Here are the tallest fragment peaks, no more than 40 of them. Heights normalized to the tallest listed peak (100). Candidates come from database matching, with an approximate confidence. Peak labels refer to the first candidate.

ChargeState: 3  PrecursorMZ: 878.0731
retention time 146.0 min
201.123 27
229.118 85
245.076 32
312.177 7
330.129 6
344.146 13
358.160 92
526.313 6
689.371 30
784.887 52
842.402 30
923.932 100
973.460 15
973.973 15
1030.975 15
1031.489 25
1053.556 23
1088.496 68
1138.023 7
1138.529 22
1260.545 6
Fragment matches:
- 201.123: a2
- 229.118: b2
- 245.076: int(DE)
- 312.177: y2
- 330.129: int(VDD)
- 344.146: int(DEV)
- 358.160: b3
- 526.313: y4
- 689.371: y5
- 784.887: y13++
- 842.402: y14++
- 923.932: y15++
- 973.460: y16++
- 1030.975: y17++
- 1053.556: y8
- 1088.496: y18++
- 1138.023: y19++
Proposed peptides: {"IDEVDDVYDGC(+57.02)ANINHIYTIHR": "almost certain, 99%"}
Modified residues: carbamidomethylation on C11; Chemical formula: C113H170N32O39S; Share of listed intensity explained: 90%; Backbone bonds with an ion: 12 of 21; Source protein: Uncharacterized protein (PP_5488, A0A140FW42); Organism: Pseudomonas putida; Residues the ladder does not order: I1-D2, G10-I14, N15-I17, T19-I20, H21-R22

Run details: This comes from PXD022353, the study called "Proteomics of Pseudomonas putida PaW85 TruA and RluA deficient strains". The sample material stems from Pseudomonas putida KT2440. Recorded for this sample: strain: PaW85 (KT2440 isogenic); material: whole cells; genotype: wild type; medium: M9 glucose + casamino acids; time: mid-log phase. Protein cleavage by trypsin. MS used: LTQ Orbitrap XL.